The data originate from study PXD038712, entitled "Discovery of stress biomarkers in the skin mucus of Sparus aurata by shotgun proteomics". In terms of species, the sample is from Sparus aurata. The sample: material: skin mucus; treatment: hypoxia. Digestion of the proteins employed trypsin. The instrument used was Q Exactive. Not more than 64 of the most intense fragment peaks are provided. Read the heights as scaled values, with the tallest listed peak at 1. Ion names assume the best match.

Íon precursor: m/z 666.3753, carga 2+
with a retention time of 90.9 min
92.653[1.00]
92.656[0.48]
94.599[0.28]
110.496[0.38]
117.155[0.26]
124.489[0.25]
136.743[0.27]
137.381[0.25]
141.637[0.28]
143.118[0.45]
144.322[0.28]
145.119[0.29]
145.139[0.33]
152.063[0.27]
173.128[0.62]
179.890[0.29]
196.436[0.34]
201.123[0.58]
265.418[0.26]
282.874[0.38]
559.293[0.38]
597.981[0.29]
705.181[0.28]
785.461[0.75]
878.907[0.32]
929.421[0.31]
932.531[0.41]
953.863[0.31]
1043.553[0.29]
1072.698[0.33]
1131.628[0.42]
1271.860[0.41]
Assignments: a2 (173.128), b2 (201.123), y5 (559.293), y7 (785.461), y8 (932.531), y9-NH3 (1043.553), y10 (1131.628)
Hits:
#1 TVAQFLLGQQAR [90%]
Mods: none; Chemical formula: C59H98N18O17; Monoisotopic mass: 1330.7357 Da; Explained intensity: 29%; Backbone bonds with an ion: 4 of 11; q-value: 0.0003